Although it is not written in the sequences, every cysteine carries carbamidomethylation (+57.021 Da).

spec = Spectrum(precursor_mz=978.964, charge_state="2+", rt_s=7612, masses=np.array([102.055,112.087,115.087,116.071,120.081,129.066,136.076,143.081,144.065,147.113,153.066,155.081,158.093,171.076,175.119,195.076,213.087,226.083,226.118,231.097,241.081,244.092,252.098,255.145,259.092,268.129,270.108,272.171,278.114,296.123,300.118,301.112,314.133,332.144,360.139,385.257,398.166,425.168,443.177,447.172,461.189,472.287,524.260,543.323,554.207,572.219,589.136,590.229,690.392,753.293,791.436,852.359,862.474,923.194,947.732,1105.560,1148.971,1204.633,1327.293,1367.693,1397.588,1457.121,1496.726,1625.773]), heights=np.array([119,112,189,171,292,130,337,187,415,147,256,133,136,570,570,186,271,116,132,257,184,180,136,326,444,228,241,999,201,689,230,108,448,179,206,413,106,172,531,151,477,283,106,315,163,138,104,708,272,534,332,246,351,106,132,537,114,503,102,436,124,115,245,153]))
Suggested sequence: (+42.01)-TSTEEYVQDATFASLPR (confidence 0.99)
Monoisotopic mass: 1955.9113 Da
Bond coverage: 15 of 16
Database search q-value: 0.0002
From protein: Actin-interacting protein 1 (Bm13695, A0A0K0IYL8)
Protein positions: 2-18
Species: Brugia malayi
Neutral mass: 1955.913 Da
Identified fragments: 102.055 -> imm. E; 112.087 -> imm. R-NH3; 116.071 -> a1+; 120.081 -> imm. F; 136.076 -> imm. Y; 144.065 -> b1+; 158.093 -> y1-NH3+; 175.119 -> y1+; 213.087 -> b2-H2O+; 231.097 -> b2+; 241.081 -> int(EE-H2O); 244.092 -> int(QD); 255.145 -> y2-NH3+; 259.092 -> int(EE); 272.171 -> y2+; 314.133 -> b3-H2O+; 332.144 -> b3+; 360.139 -> int(TEE); 385.257 -> y3+; 443.177 -> b4-H2O+; 447.172 -> int(STEE); 461.189 -> b4+; 472.287 -> y4+; 543.323 -> y5+; 572.219 -> b5-H2O+; 590.229 -> b5+; 690.392 -> y6+; 753.293 -> b6+; 791.436 -> y7+; 852.359 -> b7+; 862.474 -> y8+; 1105.560 -> y10+; 1204.633 -> y11+; 1367.693 -> y12+; 1496.726 -> y13+; 1625.773 -> y14+

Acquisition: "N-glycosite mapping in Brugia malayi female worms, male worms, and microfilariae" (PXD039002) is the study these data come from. The sample originates from Brugia malayi. Sample details: material: whole worms; time: adult male; treatment: PNGase F deglycosylation in 18O water; extract: total tryptic peptides (no enrichment). The digestion used trypsin. Recorded on Q Exactive.